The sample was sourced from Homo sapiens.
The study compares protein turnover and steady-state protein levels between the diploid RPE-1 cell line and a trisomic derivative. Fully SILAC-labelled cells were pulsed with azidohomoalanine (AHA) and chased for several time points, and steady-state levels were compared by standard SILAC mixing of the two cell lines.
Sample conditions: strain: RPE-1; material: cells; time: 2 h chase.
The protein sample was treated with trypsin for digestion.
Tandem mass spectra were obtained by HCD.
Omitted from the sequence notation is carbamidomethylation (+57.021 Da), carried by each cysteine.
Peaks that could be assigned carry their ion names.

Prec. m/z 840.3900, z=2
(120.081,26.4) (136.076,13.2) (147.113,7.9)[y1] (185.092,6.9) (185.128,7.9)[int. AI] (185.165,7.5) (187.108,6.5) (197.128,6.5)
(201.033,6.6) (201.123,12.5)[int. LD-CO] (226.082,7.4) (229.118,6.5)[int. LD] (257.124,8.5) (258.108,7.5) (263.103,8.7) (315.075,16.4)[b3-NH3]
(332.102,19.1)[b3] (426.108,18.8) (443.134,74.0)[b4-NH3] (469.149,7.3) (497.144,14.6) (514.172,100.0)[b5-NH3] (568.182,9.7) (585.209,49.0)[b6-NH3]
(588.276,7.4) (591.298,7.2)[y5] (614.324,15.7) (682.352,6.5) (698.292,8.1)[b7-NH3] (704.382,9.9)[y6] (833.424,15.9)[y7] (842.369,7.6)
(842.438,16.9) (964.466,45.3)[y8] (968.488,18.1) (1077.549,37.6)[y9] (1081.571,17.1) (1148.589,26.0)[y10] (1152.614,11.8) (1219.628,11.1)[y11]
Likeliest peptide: CGNQAAIMELDDTLK isolated at M+1
Chance of being right: 0.90
PTMs: only the fixed ones | Share of listed intensity explained: 64% | Neutral mass: 1678.765 Da (M+1 peak)